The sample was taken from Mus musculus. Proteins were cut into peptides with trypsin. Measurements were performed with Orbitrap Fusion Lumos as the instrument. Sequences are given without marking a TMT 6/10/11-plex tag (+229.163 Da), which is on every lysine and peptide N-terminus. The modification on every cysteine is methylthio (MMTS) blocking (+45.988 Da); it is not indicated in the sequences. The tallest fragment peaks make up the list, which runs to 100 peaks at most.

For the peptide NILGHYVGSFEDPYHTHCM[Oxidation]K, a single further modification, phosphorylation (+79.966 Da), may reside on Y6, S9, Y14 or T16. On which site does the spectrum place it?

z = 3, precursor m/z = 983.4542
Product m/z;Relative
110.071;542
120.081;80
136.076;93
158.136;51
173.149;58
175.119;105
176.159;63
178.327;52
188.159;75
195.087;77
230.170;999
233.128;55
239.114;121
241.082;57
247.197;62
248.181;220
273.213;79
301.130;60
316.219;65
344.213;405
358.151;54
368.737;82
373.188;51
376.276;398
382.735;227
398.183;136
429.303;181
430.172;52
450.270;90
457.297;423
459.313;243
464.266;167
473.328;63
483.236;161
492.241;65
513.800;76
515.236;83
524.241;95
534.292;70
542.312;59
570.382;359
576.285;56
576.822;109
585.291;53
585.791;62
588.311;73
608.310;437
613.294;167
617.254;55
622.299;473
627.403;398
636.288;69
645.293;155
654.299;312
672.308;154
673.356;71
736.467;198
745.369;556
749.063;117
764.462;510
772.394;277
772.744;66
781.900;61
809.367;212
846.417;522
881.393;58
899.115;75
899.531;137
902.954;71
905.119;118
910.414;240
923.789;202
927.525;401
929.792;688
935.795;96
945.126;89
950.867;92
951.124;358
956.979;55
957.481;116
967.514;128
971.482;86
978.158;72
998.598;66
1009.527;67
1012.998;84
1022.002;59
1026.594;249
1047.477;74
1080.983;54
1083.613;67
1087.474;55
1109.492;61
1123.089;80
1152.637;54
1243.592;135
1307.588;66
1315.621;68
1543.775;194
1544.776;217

It is S9, and not Y6, that fits b6^2+ at 464.266, b6 at 927.525 and b7 at 1026.594. Ion evidence (y8^2+ at 654.299 and y8 at 1307.588) fits S9, not Y14. A fit to y6^2+ at 524.241, y8^2+ at 654.299 and y5 at 910.414 is obtained with S9 and not with T16. NILGHYVGS[Phospho]FEDPYHTHCM[Oxidation]K, modified at S9.

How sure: 0.99
Peak assignments:
- imm. H, 110.071
- imm. F, 120.081
- imm. Y, 136.076
- internal GH, 195.087
- tag ion, 230.170
- internal HT, 239.114
- internal HY, 301.130
- a1, 316.219
- b1, 344.213
- internal GHY, 358.151
- y1, 376.276
- b5^2+, 382.735
- internal PYH, 398.183
- a2, 429.303
- b2, 457.297
- y2-CH4SO, 459.313
- b6^2+, 464.266
- y6-CH4SO^2+, 492.241
- b7^2+, 513.800
- y6-H2O^2+, 515.236
- y6^2+, 524.241
- b8^2+, 542.312
- b3, 570.382
- b9-H3PO4^2+, 576.822
- y3-CH4SO, 608.310
- y8-CH4SO^2+, 622.299
- b4, 627.403
- internal PYHTH, 636.288
- y8-H2O^2+, 645.293
- y8^2+, 654.299
- y3, 672.308
- a5, 736.467
- y4-CH4SO, 745.369
- b5, 764.462
- b12-H3PO4^2+, 772.394
- y4, 809.367
- y5-CH4SO, 846.417
- a6, 899.531
- y5, 910.414
- b6, 927.525
- a7, 998.598
- b7, 1026.594
- y6, 1047.477
- b8, 1083.613
- b9-H3PO4, 1152.637
- y8-CH4SO, 1243.592
- y8, 1307.588
- b12-H3PO4, 1543.775
- b12-H3PO4 iso1, 1544.776